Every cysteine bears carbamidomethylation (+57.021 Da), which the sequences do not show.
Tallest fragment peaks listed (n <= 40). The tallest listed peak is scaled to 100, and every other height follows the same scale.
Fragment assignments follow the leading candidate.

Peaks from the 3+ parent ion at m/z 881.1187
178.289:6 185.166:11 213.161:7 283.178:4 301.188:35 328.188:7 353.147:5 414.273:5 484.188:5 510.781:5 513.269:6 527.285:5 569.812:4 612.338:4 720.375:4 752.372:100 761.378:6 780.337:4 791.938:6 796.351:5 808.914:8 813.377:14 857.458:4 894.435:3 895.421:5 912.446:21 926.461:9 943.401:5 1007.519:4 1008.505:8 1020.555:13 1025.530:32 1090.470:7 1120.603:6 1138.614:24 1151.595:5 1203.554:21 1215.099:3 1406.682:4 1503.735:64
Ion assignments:
* 301.188 = y(3) +PGK
* 414.273 = y(4) +L
* 1020.555 = y(9)
* 510.781 = y(9)++
* 1151.595 = y(10) +M
* 1406.682 = y(13) +GTD[-18.0106]
* 1503.735 = y(14) +P
* 752.372 = y(14)++
* 808.914 = y(15)++ +I
* 1215.099 = y(23)++
* 213.161 = b(2) +IV
* 328.188 = b(3) +D
* 527.285 = b(5) +AQ
* 813.377 = b(8) +GND
* 912.446 = b(9) +V
* 1025.530 = b(10) +L
* 1138.614 = b(11) +I
* 283.178 = y(3)-H2O
* 796.351 = b(8)-NH3
* 894.435 = b(9)-H2O
* 895.421 = b(9)-NH3
* 1007.519 = b(10)-H2O
* 1008.505 = b(10)-NH3
* 1120.603 = b(11)-H2O
* 185.166 = a(2)
* 353.147 = int(PGTD[-18.0106])
* 484.188 = int(PGTD[-18.0106]M)
* 720.375 = int(PAQYFL)
Matches:
1) IVDAQGNDVLIPGTD[-18.0106]MPAQYFLPGK, 0.50
2) IVDAQGNDVLIPGT[-18.0106]DMPAQYFLPGK, 0.40
The peaks do not settle the modification site.
From protein: DNA-directed RNA polymerase subunit beta' (rpoC, P0A8T8); Protein positions: 1080-1104; Taxon: Escherichia coli

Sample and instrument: Biological source: Escherichia coli. Recorded for this sample: fraction: peptide SEC fraction 7. The proteins were cleaved with trypsin. Fragmentation was carried out by HCD, with Orbitrap Fusion Lumos as the instrument.